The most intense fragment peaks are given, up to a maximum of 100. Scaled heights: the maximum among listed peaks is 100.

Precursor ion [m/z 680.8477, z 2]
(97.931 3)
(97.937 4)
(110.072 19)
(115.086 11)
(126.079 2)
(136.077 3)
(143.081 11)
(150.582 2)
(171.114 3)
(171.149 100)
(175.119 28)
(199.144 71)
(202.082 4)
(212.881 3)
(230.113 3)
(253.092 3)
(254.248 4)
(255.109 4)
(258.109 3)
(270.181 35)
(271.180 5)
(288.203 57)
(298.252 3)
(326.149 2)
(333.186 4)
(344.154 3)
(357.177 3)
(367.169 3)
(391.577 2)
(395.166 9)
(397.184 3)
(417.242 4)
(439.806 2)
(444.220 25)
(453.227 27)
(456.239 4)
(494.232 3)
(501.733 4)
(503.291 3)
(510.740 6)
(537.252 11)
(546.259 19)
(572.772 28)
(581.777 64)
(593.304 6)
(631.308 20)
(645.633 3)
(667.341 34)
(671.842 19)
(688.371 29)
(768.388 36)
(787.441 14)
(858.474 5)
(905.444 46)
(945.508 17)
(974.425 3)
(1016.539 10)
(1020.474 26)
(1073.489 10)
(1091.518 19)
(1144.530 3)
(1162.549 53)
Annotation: 175.119 y1 +R, 288.203 y2 +L, 417.242 y3 +E, 667.341 y5 +SY, 768.388 y6 +T, 905.444 y7 +H, 453.227 y7++, 1020.474 y8 +D, 510.740 y8++, 1091.518 y9 +A, 546.259 y9++, 1162.549 y10 +A, 581.777 y10++, 631.308 y11++ +V, 199.144 b2 +VV, 270.181 b3 +A, 593.304 b6 +ADH, 1073.489 b10, 537.252 b10++, 271.180 y2-NH3, 444.220 y7-H2O++, 501.733 y8-H2O++, 1144.530 y10-H2O, 572.772 y10-H2O++, 171.149 a2, 671.842 prec-H2O++, 115.086 int AA-CO, 143.081 int AA, 171.114 int VA, 253.092 int DH, 258.109 int AAD, 357.177 int VAAD, 395.166 int AADH, 110.072 Imm-H, 136.077 Imm-Y
Proposed peptide: VVAADHTSYELR (0.99)
Modifications: none | Calculated mass: 1359.6783 Da | Share of listed intensity explained: 85% | Bonds covered: 10 of 11 | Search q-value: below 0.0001 | Protein match: Large ribosomal subunit protein eL22 (NEMVEDRAFT_v1g124889, A7SNH4) | Protein positions: 89-100 | Species: Nematostella vectensis | Precursor neutral mass: 1359.681 Da

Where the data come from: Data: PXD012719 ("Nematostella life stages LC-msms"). Sample species: Nematostella vectensis. Digestion enzyme: trypsin. The peptide ions were fragmented by HCD; the mass spectrometer was Q Exactive.